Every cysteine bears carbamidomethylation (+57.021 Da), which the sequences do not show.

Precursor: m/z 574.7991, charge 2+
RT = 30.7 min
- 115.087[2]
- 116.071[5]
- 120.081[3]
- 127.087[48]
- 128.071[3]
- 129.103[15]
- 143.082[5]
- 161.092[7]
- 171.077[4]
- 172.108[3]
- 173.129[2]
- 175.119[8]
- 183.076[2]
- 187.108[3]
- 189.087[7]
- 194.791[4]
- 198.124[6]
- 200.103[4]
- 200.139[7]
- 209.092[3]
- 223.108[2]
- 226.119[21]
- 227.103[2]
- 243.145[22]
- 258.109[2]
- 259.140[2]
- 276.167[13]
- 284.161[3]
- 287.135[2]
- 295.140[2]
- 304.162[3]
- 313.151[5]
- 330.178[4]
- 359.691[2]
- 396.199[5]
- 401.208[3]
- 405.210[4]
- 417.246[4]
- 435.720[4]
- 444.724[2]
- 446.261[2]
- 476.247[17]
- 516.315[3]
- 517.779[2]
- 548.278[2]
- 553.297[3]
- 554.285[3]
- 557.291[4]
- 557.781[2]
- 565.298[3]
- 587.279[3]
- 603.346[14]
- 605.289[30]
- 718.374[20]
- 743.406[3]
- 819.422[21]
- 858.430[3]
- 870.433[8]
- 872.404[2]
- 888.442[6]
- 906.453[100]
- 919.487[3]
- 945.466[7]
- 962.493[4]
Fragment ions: int. ST-CO 161.092 | int. ST-H2O 171.077 | y1 175.119 | int. ST 189.087 | b2-NH3 226.119 | b2 243.145 | y2-NH3 259.140 | y2 276.167 | b3-NH3 313.151 | b3 330.178 | y6²⁺ 359.691 | y7-H2O²⁺ 401.208 | y3 405.210 | y8-H2O²⁺ 444.724 | y4 476.247 | y9²⁺ 517.779 | y5-H2O 587.279 | y5 605.289 | y6 718.374 | y7 819.422 | y8-H2O 888.442 | y8 906.453
Candidate peptides: {"(carb)-AKSTLEAETR": "near certain, 99%"}
Elemental formula: C46H81N15O19
Theoretical neutral mass: 1147.5833 Da
Source protein: Desmoplakin (DSP, P15924)
Location: 1839-1848

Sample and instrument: The material is from Homo sapiens. Experimental condition: material: saliva; clinical group: healthy; fraction: 2. Proteins were cut into peptides with trypsin. The technique used to fragment the peptides was HCD.